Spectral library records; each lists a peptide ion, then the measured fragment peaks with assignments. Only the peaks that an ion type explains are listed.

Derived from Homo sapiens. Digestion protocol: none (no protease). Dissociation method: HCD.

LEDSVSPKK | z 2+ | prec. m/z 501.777
102.055 / 103 imm. E
129.102 / 794 y1-H2O
215.139 / 999 a2
226.155 / 707 int PK
243.134 / 405 b2
275.207 / 196 y2
313.184 / 185 int SPK
372.261 / 861 y3
459.295 / 566 y4
558.358 / 229 y5
645.394 / 200 y6
760.420 / 812 y7
871.456 / 261 y8-H2O
889.470 / 651 y8
Confidence: almost certain, 99%

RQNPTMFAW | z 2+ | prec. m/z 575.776
104.054 / 257 imm. M
120.081 / 999 imm. F
159.092 / 221 imm. W
205.097 / 628 y1
276.135 / 319 y2
290.154 / 430 b5-H2O 2+
399.209 / 129 b3
579.301 / 222 b5-H2O
597.319 / 335 b5
700.362 / 379 a6
728.353 / 656 b6
847.428 / 771 a7
875.433 / 219 b7
918.464 / 697 a8
946.475 / 242 b8
Confidence: almost certain, 99%

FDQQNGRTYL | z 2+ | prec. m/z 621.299
101.071 / 188 imm. Q
120.081 / 999 imm. F
132.102 / 55 y1
136.076 / 277 imm. Y
235.108 / 178 a2
244.093 / 64 int DQ
263.103 / 125 b2
295.166 / 30 y2
391.162 / 49 b3
481.247 / 49 y8-H2O 2+
609.336 / 155 y5
723.379 / 299 y6
834.413 / 108 y7-NH3
851.438 / 259 y7
962.471 / 168 y8-NH3
979.496 / 138 y8
1077.496 / 50 y9-NH3
1094.523 / 179 y9
Confidence: almost certain, 99%